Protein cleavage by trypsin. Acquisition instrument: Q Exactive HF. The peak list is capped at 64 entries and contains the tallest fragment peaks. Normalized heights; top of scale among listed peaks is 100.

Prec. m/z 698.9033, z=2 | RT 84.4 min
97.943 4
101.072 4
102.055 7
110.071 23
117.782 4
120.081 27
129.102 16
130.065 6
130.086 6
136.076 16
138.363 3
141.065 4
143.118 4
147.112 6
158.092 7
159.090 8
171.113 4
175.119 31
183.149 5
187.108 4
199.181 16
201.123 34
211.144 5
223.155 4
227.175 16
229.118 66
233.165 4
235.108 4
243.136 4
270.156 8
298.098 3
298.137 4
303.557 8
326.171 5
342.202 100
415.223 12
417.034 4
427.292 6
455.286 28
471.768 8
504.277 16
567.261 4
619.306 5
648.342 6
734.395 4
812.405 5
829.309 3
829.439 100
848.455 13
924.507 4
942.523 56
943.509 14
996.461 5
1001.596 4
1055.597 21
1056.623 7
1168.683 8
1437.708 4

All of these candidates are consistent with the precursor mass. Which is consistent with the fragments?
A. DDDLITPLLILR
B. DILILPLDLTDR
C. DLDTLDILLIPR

B

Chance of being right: 99%
Assigned peaks: 158.092 (y1-NH3); 175.119 (y1); 183.149 (LP-CO internal); 199.181 (IL-CO internal); 201.123 (a2); 211.144 (LP internal); 227.175 (IL internal); 229.118 (b2); 326.171 (PLD internal); 342.202 (b3); 415.223 (y7^2); 427.292 (a4); 455.286 (b4); 471.768 (y8^2); 504.277 (y4); 619.306 (y5); 812.405 (y7-NH3); 829.439 (y7); 924.507 (y8-H2O); 942.523 (y8); 1168.683 (y10)